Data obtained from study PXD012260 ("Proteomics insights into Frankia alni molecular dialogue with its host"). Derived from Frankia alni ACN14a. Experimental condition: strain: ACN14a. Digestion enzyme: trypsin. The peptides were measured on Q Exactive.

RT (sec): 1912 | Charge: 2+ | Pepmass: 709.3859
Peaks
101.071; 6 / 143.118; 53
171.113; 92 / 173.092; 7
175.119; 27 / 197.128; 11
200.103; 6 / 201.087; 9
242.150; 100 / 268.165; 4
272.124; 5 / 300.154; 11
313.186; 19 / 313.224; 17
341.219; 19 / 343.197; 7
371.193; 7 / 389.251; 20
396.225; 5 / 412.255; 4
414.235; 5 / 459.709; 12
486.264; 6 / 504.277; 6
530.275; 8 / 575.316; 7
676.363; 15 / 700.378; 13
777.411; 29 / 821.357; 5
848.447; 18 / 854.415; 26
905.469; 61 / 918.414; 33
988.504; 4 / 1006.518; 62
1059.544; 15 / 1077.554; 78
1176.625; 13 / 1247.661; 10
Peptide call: AVAVATGATTADTLR (99%)
Modified residues: none
Elemental formula: C59H104N18O22
Precursor mass error: -0.0 ppm
Cleavages seen: 12 of 14
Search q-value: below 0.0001
Protein: Uncharacterized protein (FRAAL2902, Q0RLQ8)
Protein positions: 194-208
Observed mass: 1416.757 Da
Order not shown by the fragments: A1-V2, T13-L14
Peak labels: 175.119 is y1 | 389.251 is y3 | 504.277 is y4 | 575.316 is y5 | 676.363 is y6 | 777.411 is y7 | 848.447 is y8 | 905.469 is y9 | 1006.518 is y10 | 1077.554 is y11 | 1176.625 is y12 | 1247.661 is y13 | 171.113 is b2 | 242.150 is b3 | 341.219 is b4 | 412.255 is b5 | 486.264 is y4-H2O | 988.504 is y10-H2O | 1059.544 is y11-H2O | 530.275 is y11-H2O²⁺ | 143.118 is a2 | 313.224 is a4 | 700.378 is precursor-H2O²⁺ | 173.092 is AT internal | 343.197 is AVAT internal
Apparently also in the isolation window: VAEAQPPM(+15.99)DWTR (2+, m/z 708.83): 300.154 is b3 | 371.193 is b4 | 821.357 is y6 | 918.414 is y7